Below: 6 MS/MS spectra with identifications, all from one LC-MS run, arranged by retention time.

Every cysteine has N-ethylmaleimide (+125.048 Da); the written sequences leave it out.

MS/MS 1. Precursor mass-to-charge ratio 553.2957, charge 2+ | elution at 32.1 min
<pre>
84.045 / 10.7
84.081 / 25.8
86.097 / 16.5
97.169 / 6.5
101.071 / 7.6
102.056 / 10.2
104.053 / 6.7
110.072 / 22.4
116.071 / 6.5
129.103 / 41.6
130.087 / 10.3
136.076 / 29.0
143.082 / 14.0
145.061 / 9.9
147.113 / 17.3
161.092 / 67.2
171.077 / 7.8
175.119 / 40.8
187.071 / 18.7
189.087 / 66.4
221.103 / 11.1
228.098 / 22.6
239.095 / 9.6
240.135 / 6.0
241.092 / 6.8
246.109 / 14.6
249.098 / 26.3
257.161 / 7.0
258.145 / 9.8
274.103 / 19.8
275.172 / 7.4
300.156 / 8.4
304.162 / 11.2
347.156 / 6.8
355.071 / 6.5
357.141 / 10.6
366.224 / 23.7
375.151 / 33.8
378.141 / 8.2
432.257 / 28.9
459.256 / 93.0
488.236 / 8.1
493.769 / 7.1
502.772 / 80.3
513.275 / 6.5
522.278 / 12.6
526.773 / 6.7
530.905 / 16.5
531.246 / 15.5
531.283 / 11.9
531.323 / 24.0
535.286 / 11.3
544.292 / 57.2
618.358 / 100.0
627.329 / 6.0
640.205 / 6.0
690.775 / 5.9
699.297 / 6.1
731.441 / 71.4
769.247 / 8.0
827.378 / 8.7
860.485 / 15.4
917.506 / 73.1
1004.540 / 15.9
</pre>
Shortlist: {"TSGELSVKER": "very high, 99%"}
Theoretical neutral mass: 1104.5775 Da
Explained intensity: 73%
Bonds covered: 9 of 9
Protein match: Ubiquitin-protein ligase E3C (Dmel\CG3356, Q9W196)
Observed mass: 1104.577 Da
Assigned peaks: 175.119 [y1 +R], 304.162 [y2 +E], 432.257 [y3 +K], 531.323 [y4 +V], 618.358 [y5 +S], 731.441 [y6 +L], 366.224 [y6^2+], 860.485 [y7 +E], 917.506 [y8 +G], 459.256 [y8^2+], 1004.540 [y9 +S], 502.772 [y9^2+], 189.087 [b2 +TS], 246.109 [b3 +G], 375.151 [b4 +E], 488.236 [b5 +L], 493.769 [y9-H2O^2+], 171.077 [b2-H2O], 228.098 [b3-H2O], 357.141 [b4-H2O], 161.092 [a2], 347.156 [a4], 544.292 [prec-H2O^2+], 145.061 [internal SG], 187.071 [internal GE], 240.135 [internal KE-H2O], 258.145 [internal KE], 274.103 [internal SGE], 300.156 [internal GEL], 84.045 [Imm-E-H2O], 84.081 [Imm-K-NH3], 86.097 [Imm-L/I], 102.056 [Imm-E]

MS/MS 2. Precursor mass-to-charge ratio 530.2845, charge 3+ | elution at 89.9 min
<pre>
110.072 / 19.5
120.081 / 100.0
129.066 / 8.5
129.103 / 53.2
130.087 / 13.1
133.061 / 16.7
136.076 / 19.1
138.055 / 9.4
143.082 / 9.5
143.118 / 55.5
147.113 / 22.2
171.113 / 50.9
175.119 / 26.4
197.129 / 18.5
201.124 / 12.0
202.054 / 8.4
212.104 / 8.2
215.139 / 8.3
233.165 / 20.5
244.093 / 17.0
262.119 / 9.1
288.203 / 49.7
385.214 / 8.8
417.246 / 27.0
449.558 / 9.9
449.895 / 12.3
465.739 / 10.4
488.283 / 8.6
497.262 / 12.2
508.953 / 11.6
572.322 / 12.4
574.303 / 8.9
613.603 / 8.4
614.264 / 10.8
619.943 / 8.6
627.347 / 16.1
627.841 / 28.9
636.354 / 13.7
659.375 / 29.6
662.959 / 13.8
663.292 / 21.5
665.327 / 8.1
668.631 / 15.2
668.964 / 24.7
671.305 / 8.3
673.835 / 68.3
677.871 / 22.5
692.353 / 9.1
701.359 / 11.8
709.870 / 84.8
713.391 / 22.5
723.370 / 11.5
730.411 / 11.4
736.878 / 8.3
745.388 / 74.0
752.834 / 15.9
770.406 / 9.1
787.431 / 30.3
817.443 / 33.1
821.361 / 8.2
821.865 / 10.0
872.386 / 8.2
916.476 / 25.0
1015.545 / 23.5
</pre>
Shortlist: {"VAM[+15.9949]QKVEQEIELR": "very high, 99%"}
Theoretical neutral mass: 1587.8290 Da
Explained intensity: 49%
Bonds covered: 11 of 12
Protein match: Rho-associated protein kinase (Rok, Q9U779)
Observed mass: 1587.832 Da
Assigned peaks: 175.119 [y1 +R], 288.203 [y2 +L], 417.246 [y3 +E], 659.375 [y5 +EI], 787.431 [y6 +Q], 916.476 [y7 +E], 1015.545 [y8 +V], 572.322 [y9^2+ +K], 636.354 [y10^2+ +Q], 709.870 [y11^2+ +M[+15.9949]], 745.388 [y12^2+ +A], 497.262 [y12^3+], 171.113 [b2 +VA], 574.303 [b5 +M[+15.9949]QK], 465.739 [b8^2+ +VEQ], 770.406 [y6-NH3], 385.214 [y6-H2O^2+], 627.347 [y10-H2O^2+], 627.841 [y10-NH3^2+], 677.871 [y11-CH4SO^2+], 701.359 [y11-NH3^2+], 713.391 [y12-CH4SO^2+], 736.878 [y12-NH3^2+], 143.118 [a2], 508.953 [prec-CH4SO^3+]

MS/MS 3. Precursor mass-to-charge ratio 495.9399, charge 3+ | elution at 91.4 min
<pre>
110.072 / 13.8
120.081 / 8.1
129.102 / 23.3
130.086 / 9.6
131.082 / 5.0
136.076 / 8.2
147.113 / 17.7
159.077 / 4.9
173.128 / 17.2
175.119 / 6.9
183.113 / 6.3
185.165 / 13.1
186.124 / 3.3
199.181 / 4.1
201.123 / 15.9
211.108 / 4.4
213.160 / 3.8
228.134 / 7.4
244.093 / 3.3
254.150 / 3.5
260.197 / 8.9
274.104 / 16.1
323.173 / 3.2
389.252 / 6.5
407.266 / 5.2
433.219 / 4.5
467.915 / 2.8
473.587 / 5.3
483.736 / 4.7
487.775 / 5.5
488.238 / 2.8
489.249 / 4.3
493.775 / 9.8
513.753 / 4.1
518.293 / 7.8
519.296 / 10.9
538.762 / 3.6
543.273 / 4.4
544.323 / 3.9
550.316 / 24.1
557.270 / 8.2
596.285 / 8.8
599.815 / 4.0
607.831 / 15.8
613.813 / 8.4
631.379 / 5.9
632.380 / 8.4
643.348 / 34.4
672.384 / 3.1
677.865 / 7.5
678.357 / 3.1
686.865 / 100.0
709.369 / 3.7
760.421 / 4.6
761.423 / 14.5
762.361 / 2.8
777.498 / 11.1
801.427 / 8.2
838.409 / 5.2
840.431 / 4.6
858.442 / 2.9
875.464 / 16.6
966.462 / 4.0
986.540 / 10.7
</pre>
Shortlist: {"ISADLGKEQHFIK": "very high, 99%"}
Theoretical neutral mass: 1484.7987 Da
Explained intensity: 64%
Bonds covered: 11 of 12
Protein match: Another transcription unit protein (Atu, Q94546)
Observed mass: 1484.798 Da
Assigned peaks: 147.113 [y1 +K], 260.197 [y2 +I], 407.266 [y3 +F], 544.323 [y4 +H], 672.384 [y5 +Q], 801.427 [y6 +E], 986.540 [y8 +GK], 493.775 [y8^2+], 550.316 [y9^2+ +L], 607.831 [y10^2+ +D], 643.348 [y11^2+ +A], 686.865 [y12^2+ +S], 201.123 [b2 +IS], 613.813 [b11^2+], 129.102 [y1-H2O], 130.086 [y1-NH3], 389.252 [y3-H2O], 677.865 [y12-H2O^2+], 678.357 [y12-NH3^2+], 183.113 [b2-H2O], 254.150 [b3-H2O], 173.128 [a2], 131.082 [internal SA-CO], 159.077 [internal SA], 186.124 [internal GK], 274.104 [internal SAD], 110.072 [Imm-H], 120.081 [Imm-F]

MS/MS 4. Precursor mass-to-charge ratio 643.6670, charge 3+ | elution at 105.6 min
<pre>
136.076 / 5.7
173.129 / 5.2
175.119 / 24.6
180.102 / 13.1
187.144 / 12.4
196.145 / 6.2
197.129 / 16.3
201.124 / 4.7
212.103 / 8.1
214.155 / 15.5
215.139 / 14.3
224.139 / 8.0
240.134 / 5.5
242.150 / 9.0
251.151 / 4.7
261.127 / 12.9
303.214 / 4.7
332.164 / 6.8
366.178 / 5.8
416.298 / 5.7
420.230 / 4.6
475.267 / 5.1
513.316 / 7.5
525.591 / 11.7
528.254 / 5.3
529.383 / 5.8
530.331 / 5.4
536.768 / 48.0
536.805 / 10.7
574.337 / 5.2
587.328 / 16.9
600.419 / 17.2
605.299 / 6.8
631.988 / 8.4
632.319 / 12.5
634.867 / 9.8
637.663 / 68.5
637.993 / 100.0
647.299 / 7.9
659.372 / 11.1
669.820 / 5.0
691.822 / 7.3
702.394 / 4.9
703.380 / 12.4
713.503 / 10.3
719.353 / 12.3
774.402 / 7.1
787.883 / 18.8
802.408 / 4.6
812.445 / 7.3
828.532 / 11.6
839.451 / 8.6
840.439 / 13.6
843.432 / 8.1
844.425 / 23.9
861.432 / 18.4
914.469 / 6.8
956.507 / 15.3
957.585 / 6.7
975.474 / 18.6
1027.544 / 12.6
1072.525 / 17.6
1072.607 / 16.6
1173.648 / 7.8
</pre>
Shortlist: {"QLLHVEHPNSDEILER": "very high, 99%"}
Theoretical neutral mass: 1927.9752 Da
Explained intensity: 62%
Bonds covered: 12 of 15
Protein match: Spectrin beta chain (beta-Spec, Q00963)
Observed mass: 1927.979 Da
Assigned peaks: 175.119 [y1 +R], 530.331 [y4 +ILE], 659.372 [y5 +E], 774.402 [y6 +D], 861.432 [y7 +S], 975.474 [y8 +N], 1072.525 [y9 +P], 536.768 [y9^2+], 605.299 [y10^2+ +H], 669.820 [y11^2+ +E], 719.353 [y12^2+ +V], 787.883 [y13^2+ +H], 525.591 [y13^3+], 844.425 [y14^2+ +L], 242.150 [b2 +QL], 528.254 [y9-NH3^2+], 224.139 [b2-H2O], 475.267 [b4-NH3], 574.337 [b5-NH3], 702.394 [b6-H2O], 703.380 [b6-NH3], 839.451 [b7-H2O], 840.439 [b7-NH3], 420.230 [b7-H2O^2+], 691.822 [b12-NH3^2+], 214.155 [a2], 637.663 [prec-H2O^3+], 637.993 [prec-NH3^3+], 212.103 [internal PN], 251.151 [internal LH], 366.178 [internal HVE]

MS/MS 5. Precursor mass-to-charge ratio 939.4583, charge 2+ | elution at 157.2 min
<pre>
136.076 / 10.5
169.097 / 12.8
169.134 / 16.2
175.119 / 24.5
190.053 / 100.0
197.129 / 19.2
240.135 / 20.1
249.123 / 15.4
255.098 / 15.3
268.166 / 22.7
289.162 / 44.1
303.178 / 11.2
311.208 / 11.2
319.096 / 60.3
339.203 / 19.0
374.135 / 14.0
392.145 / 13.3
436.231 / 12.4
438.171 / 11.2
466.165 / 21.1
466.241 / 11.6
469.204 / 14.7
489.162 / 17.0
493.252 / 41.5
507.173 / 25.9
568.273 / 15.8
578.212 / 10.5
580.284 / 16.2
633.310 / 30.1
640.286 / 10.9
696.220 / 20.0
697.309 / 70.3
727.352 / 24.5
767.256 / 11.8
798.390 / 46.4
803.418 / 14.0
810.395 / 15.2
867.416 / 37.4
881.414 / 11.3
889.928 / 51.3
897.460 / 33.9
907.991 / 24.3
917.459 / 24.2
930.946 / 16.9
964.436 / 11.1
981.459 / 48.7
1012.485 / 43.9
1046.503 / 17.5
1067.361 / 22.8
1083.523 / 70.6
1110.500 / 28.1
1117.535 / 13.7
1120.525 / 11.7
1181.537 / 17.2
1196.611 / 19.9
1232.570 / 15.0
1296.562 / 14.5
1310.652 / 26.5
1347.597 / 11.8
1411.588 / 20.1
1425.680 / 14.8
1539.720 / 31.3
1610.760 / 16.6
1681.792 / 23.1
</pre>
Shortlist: {"VPAANDNLADVAFNYGAR": "very high, 99%"}
Theoretical neutral mass: 1876.9068 Da
Explained intensity: 46%
Bonds covered: 16 of 17
Protein match: non-specific serine/threonine protein kinase (Vps15, Q9VHH2)
Observed mass: 1876.902 Da
Assigned peaks: 175.119 [y1 +R], 303.178 [y3 +GA], 466.241 [y4 +Y], 580.284 [y5 +N], 727.352 [y6 +F], 798.390 [y7 +A], 897.460 [y8 +V], 1012.485 [y9 +D], 1083.523 [y10 +A], 1196.611 [y11 +L], 1310.652 [y12 +N], 1425.680 [y13 +D], 1539.720 [y14 +N], 1610.760 [y15 +A], 1681.792 [y16 +A], 889.928 [y17^2+ +P], 197.129 [b2 +VP], 268.166 [b3 +A], 339.203 [b4 +A], 568.273 [b6 +ND], 981.459 [b10], 881.414 [y17-NH3^2+], 964.436 [b10-NH3], 169.134 [a2], 311.208 [a4], 930.946 [prec-NH3^2+], 169.097 [internal PA], 240.135 [internal PAA], 469.204 [internal PAAND], 136.076 [Imm-Y]

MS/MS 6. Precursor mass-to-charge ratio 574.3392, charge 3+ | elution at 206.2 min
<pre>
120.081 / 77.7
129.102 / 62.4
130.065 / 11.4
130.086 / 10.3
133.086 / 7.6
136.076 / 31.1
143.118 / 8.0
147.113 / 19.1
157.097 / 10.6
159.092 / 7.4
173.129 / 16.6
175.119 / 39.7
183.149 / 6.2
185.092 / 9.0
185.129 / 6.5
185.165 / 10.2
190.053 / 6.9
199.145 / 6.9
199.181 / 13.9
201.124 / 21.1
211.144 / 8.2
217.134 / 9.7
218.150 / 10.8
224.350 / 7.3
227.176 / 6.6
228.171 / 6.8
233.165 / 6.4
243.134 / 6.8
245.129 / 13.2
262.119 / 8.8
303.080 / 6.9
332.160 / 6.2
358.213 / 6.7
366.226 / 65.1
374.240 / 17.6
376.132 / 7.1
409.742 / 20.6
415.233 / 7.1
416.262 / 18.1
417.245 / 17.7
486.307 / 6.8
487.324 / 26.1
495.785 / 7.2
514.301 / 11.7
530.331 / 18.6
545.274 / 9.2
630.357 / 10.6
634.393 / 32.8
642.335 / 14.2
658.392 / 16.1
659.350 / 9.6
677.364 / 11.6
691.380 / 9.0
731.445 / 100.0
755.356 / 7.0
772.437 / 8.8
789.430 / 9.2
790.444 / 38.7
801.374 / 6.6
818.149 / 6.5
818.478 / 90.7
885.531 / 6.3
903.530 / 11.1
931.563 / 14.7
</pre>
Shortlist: {"VKNFTSLISPFLGVAK": "very high, 99%"}
Theoretical neutral mass: 1719.9923 Da
Explained intensity: 69%
Bonds covered: 10 of 15
Protein match: Mediator of RNA polymerase II transcription subunit 26 (MED26, Q9V4F9)
Observed mass: 1719.996 Da
Assigned peaks: 147.113 [y1 +K], 218.150 [y2 +A], 374.240 [y4 +GV], 487.324 [y5 +L], 634.393 [y6 +F], 731.445 [y7 +P], 366.226 [y7^2+], 818.478 [y8 +S], 409.742 [y8^2+], 931.563 [y9 +I], 228.171 [b2 +VK], 677.364 [b6], 790.444 [b7 +L], 903.530 [b8 +I], 495.785 [b9^2+ +S], 129.102 [y1-H2O], 130.086 [y1-NH3], 201.124 [y2-NH3], 211.144 [b2-NH3], 659.350 [b6-H2O], 772.437 [b7-H2O], 157.097 [internal GV], 185.092 [internal SP], 199.181 [internal LI-CO], 217.134 [internal PF-CO], 227.176 [internal LI], 245.129 [internal PF], 262.119 [internal NF], 332.160 [internal SPF], 358.213 [internal PFL], 415.233 [internal PFLG], 514.301 [internal PFLGV], 120.081 [Imm-F]

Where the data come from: Sampled organism(s): Drosophila melanogaster. Recorded for this sample: strain: S2R+; material: cells; genotype: control knockdown (lacZ dsRNA). Cleaved with trypsin. Instrument = Q Exactive Plus; fragmentation = HCD.